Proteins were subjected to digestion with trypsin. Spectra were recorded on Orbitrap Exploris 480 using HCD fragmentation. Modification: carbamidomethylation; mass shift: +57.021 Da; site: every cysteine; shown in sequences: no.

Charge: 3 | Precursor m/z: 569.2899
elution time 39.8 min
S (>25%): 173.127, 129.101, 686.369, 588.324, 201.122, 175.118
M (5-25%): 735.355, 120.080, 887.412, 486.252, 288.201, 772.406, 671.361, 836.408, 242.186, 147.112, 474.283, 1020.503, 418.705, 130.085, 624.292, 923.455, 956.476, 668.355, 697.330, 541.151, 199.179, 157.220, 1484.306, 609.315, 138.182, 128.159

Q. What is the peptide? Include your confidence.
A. SLLKEDPSTM(ox)NWLR
Posterior probability: 0.99

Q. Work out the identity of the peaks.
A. 173.13 (a(2)) | 175.12 (y(1)) | 201.12 (b(2)) | 242.19 (int(LK)) | 288.20 (y(2)) | 418.71 (y(6)++) | 474.28 (y(3)) | 486.25 (b(9)++) | 588.32 (y(4)) | 668.36 (b(6)-H2O) | 671.36 (y(5)-CH4SO) | 686.37 (b(6)) | 735.36 (y(5)) | 772.41 (y(6)-CH4SO) | 836.41 (y(6)) | 1020.50 (y(8))

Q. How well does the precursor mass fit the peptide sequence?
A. theoretical_mz=569.2908; error=-1.5 ppm.

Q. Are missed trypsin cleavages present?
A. missed=1; after K4.